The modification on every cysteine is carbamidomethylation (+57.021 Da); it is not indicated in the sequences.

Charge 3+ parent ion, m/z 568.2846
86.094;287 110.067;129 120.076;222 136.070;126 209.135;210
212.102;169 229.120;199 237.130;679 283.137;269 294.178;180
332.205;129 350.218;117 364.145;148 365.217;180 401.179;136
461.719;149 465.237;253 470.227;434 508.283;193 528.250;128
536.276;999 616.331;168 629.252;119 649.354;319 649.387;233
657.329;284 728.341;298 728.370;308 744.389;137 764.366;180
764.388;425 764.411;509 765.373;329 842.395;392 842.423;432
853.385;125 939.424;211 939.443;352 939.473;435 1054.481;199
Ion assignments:
- y2 +FK, 294.178
- y3 +A, 365.217
- y5 +YE, 657.329
- y6 +A, 728.370
- y7 +N, 842.395
- y8 +P, 939.443
- y8^2, 470.227
- y9 +D, 1054.481
- b2 +HV, 237.130
- b3 +L, 350.218
- b4 +D, 465.237
- b5 +A, 536.276
- b6 +L, 649.354
- b7 +D, 764.388
- y8-NH3^2, 461.719
- b2-H2O^2, 110.067
- b3-H2O, 332.205
- a2, 209.135
- a5, 508.283
- int(PN), 212.102
- int(PNA), 283.137
- int(AYE), 364.145
- L/I immonium, 86.094
Match: HVLDALDPNAYEAFK (very strong)
Formula: C78H115N19O24 | Calculated monoisotopic mass: 1701.8362 Da | Share of listed intensity explained: 63% | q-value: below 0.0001 | From protein: DNA ligase 3 (LIG3, P49916) | Location: 428-442 | Precursor neutral mass: 1701.832 Da

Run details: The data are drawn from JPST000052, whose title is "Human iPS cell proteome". Organism of origin: Homo sapiens. Recorded for this sample: strain: 201B7 (induced pluripotent stem cell line); material: cells. enzyme=trypsin. Spectra from TripleTOF 5600.